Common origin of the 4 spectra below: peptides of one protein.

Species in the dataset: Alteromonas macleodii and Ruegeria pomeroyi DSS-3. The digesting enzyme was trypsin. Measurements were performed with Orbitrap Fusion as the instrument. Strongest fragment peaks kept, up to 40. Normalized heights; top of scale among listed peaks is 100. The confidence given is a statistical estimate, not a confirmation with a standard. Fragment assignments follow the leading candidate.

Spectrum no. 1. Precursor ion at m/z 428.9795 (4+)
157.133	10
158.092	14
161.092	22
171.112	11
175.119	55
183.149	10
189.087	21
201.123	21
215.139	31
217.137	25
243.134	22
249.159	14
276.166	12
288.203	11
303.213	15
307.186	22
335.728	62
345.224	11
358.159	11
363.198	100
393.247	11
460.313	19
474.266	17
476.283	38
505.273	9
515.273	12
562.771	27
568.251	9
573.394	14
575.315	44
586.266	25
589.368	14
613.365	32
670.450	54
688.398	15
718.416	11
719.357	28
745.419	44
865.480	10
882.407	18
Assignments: 175.119 = y1+, 276.166 = y2+, 363.198 = y3+, 476.283 = y4+, 589.368 = y5+, 865.480 = y7+, 243.134 = b2+, 358.159 = b3+, 562.771 = b10++, 158.092 = y1-NH3+, 215.139 = a2+
Best match: IEDAKGPHFEILSTR
P(correct): 0.99
Other candidates: n/a

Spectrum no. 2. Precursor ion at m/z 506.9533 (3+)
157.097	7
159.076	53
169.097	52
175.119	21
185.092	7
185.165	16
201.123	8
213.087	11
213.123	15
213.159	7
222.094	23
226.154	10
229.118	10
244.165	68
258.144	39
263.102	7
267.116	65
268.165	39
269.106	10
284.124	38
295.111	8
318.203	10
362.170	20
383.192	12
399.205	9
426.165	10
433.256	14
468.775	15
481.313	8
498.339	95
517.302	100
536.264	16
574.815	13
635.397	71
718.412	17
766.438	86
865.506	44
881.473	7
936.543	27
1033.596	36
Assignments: 175.119 = y1+, 498.339 = y4+, 635.397 = y5+, 318.203 = y5++, 766.438 = y6+, 865.506 = y7+, 433.256 = y7++, 936.543 = y8+, 468.775 = y8++, 1033.596 = y9+, 517.302 = y9++, 574.815 = y10++, 159.076 = b2+, 258.144 = b3+, 481.313 = y4-NH3+, 157.097 = int(GV), 169.097 = int(PA), 185.092 = int(DP-CO), 185.165 = int(VL-CO), 201.123 = int(LD-CO), 213.087 = int(DP), 213.159 = int(VL), 229.118 = int(LD), 268.165 = int(PAV), 269.106 = int(MH), 284.124 = int(DPA), 383.192 = int(DPAV), 399.205 = int(PAVM), 536.264 = int(PAVMH)
Best match: TGVLDPAVMHPLLR
P(correct): 0.99
Other candidates: n/a

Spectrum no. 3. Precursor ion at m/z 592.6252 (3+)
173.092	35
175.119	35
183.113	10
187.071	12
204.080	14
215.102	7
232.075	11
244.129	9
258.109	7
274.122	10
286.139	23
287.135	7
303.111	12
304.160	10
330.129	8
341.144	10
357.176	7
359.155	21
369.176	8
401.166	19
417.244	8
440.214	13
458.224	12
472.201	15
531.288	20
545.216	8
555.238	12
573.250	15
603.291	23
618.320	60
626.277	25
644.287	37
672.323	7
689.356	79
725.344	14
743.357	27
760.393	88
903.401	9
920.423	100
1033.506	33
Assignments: 175.119 = y1+, 304.160 = y2+, 417.244 = y3+, 531.288 = y4+, 618.320 = y5+, 689.356 = y6+, 760.393 = y7+, 920.423 = y8+, 1033.506 = y9+, 173.092 = b2+, 244.129 = b3+, 359.155 = b4+, 458.224 = b5+, 573.250 = b6+, 644.287 = b7+, 743.357 = b8+, 287.135 = y2-NH3+, 672.323 = y6-NH3+, 903.401 = y8-NH3+, 341.144 = b4-H2O+, 440.214 = b5-H2O+, 555.238 = b6-H2O+, 626.277 = b7-H2O+, 725.344 = b8-H2O+, 187.071 = int(AD), 204.080 = int(C[Carbamidomethyl]A-CO), 215.102 = int(DV), 232.075 = int(C[Carbamidomethyl]A), 258.109 = int(AAD), 274.122 = int(IC[Carbamidomethyl]), 286.139 = int(ADV), 303.111 = int(C[Carbamidomethyl]AA), 330.129 = int(DVD), 357.176 = int(NLE), 401.166 = int(ADVD)
Best match: TAADVDAVIC[Carbamidomethyl]AASNLER
P(correct): 0.99
Other candidates: n/a

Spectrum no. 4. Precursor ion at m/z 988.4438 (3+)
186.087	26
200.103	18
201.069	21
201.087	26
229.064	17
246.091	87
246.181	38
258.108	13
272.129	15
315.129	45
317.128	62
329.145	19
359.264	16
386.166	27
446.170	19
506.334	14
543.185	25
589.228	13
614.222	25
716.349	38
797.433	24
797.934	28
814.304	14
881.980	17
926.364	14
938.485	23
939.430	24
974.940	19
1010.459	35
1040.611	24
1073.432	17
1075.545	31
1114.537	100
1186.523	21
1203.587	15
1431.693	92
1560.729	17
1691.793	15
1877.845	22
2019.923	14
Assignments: 246.181 = y2+, 359.264 = y3+, 506.334 = y4+, 938.485 = y8+, 1075.545 = y9+, 1203.587 = y10+, 1431.693 = y12+, 716.349 = y12++, 1560.729 = y13+, 1691.793 = y14+, 1877.845 = y16+, 939.430 = y16++, 974.940 = y17++, 2019.923 = y18+, 1010.459 = y18++, 246.091 = b2+, 317.128 = b3+, 446.170 = b4+, 229.064 = b2-NH3+, 543.185 = b5-NH3+, 614.222 = b6-NH3+, 814.304 = b8-NH3+, 186.087 = int(NA), 200.103 = int(AAG), 201.087 = int(AE), 258.108 = int(AGE), 315.129 = int(NAE), 329.145 = int(AAGE), 386.166 = int(AENA)
Best match: MNAENAEAIAAGEMEPMQHSSEEFIVK
P(correct): 0.99
Other candidates: n/a

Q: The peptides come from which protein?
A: 3-oxoacyl-[acyl-carrier-protein] synthase III (fabH-1, Q5LUY4, Ruegeria pomeroyi).

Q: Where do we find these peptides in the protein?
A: MNAENAEAIAAGEMEPMQHSSEEFIVK (34-60), TGVLDPAVMHPLLR (73-86), TAADVDAVICAASNLER (114-130), IEDAKGPHFEILSTR (213-227).

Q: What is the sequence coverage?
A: They cover 73 of 375 residues (19%).